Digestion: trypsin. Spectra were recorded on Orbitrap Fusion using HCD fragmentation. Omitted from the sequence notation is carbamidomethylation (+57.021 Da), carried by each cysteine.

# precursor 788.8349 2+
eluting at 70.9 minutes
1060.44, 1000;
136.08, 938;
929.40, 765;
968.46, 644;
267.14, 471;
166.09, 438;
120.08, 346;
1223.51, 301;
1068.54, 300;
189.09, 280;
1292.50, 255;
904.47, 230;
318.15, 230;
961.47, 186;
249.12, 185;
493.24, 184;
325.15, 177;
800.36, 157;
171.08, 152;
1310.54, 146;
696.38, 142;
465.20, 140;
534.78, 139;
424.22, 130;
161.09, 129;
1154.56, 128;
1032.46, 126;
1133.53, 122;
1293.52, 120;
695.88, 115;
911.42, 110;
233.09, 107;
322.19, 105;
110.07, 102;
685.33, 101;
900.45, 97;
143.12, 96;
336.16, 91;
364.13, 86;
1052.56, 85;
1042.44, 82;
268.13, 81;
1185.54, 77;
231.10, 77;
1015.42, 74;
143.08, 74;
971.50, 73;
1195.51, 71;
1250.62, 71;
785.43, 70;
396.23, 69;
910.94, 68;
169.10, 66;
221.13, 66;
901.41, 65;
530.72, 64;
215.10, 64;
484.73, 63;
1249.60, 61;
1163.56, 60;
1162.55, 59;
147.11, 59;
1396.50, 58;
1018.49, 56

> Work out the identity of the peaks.
166.09 = y1, 267.14 = y2, 322.19 = b3, 685.33 = b6, 800.36 = b7, 929.40 = b8, 465.20 = b8^2+, 1060.44 = b9, 530.72 = b9^2+, 1223.51 = b10, 1310.54 = b11, 249.12 = y2-18, 336.16 = y3-18, 1042.44 = b9-18, 1195.51 = a10, 161.09 = internal-ST-28, 171.08 = internal-ST-18, 189.09 = internal-ST, 110.07 = imm(H), 120.08 = imm(F), 136.08 = imm(Y)

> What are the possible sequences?
LAHTDFDEMYSTF, 99%